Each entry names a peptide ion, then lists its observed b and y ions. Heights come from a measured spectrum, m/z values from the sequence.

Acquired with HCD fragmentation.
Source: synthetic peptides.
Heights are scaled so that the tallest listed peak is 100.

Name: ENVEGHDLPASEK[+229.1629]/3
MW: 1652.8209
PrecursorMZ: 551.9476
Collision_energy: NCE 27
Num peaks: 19
244.0928 14 b2
296.6788 16 y3^2
343.1612 3 b3
376.2757 61 y1
380.7238 78 y5^2
447.7012 4 b8^2
496.2276 9 b9^2
505.3183 40 y2
575.2622 3 b11^2
591.8195 7 y9^2
592.3503 100 y3
656.3408 21 y10^2
663.3875 38 y4
705.8749 22 y11^2
760.4402 32 y5
762.8964 5 y12^2
781.3111 12 b7
894.3952 39 b8
1062.4851 7 b10

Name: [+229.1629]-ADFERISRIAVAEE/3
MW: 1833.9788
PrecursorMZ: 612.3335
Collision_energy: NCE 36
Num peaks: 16
148.0604 26 y1
277.1030 7 y2
301.2073 13 b1
348.1401 2 y3
416.2343 80 b2
424.7268 22 b5^2
524.7849 4 b7^2
572.3276 33 y10^2
636.8489 20 y11^2
692.3453 15 b4
694.8960 4 b10^2
710.3832 100 y12^2
744.4302 4 b11^2
779.9488 4 b12^2
874.4629 7 y8
987.5469 15 y9

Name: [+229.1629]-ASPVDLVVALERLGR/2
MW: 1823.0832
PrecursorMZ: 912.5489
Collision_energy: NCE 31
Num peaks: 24
175.1190 16 y1
232.1404 2 y2
301.2073 26 b1
345.2245 6 y3
388.2393 29 b2
501.3256 16 y4
563.3588 10 y10^2
584.3605 8 b4
630.3682 3 y5
699.3875 100 b5
718.9328 12 y13^2
743.4523 4 y6
762.4489 15 y14^2
796.9823 4 b13^2
812.4716 7 b6
814.4894 5 y7
825.4930 10 b14^2
1010.6083 8 b8
1012.6262 3 y9
1081.6455 3 b9
1125.7102 49 y10
1240.7372 4 y11
1323.7721 5 b11
1436.8584 5 y13

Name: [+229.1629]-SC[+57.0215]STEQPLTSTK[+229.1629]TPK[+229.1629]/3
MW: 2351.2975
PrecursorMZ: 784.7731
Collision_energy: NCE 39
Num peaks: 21
317.2022 20 b1
376.2757 30 y1
466.3207 9 y4^2
473.3285 100 y2
477.2329 17 b2
516.8445 5 y5^2
560.3605 16 y6^2
564.2649 12 b3
574.3762 27 y3
610.8843 13 y7^2
665.3126 21 b4
715.9528 37 y9^2
794.3552 53 b5
889.9716 14 b12^2
922.4138 64 b6
931.6341 11 y4
940.4954 6 b13^2
1119.7137 9 y6
1132.5505 7 b8
1220.7615 6 y7
1430.8983 9 y9

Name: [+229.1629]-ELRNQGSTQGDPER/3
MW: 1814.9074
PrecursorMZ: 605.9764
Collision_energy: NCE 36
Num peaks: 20
175.1190 22 y1
287.1350 1 y5^2
314.7026 3 b3^2
359.2128 3 b1
371.7241 2 b4^2
401.2143 74 y3
435.7534 1 b5^2
472.2969 1 b2
507.7801 1 b7^2
558.3040 3 b8^2
573.2627 2 y5
622.3333 4 b9^2
650.8440 3 b10^2
701.3213 2 y6
708.3575 100 b11^2
729.3582 3 y13^2
802.3690 2 y7
821.4052 5 b13^2
889.4010 1 y8
946.4225 3 y9

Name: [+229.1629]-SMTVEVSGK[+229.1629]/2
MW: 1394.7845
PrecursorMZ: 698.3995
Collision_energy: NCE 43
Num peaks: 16
317.2022 100 b1
376.2757 27 y1
433.2972 36 y2
448.2427 55 b2
520.3292 49 y3
549.2904 73 b3
619.3976 23 y4
648.3588 31 b4
748.4402 15 y5
777.4014 60 b5
847.5087 7 y6
876.4698 10 b6
948.5563 6 y7
963.5018 4 b7
1020.5233 1 b8
1079.5968 3 y8

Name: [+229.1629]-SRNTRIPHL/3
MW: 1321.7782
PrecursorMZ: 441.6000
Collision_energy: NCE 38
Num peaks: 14
132.1019 52 y1
237.1553 67 b2^2
269.1608 100 y2
294.1768 24 b3^2
317.2022 14 b1
344.7006 14 b4^2
366.2136 71 y3
422.7512 100 b5^2
479.2976 29 y4
503.7989 24 y8^2
527.8196 62 b7^2
596.3491 48 b8^2
688.3940 14 b4
736.4464 19 y6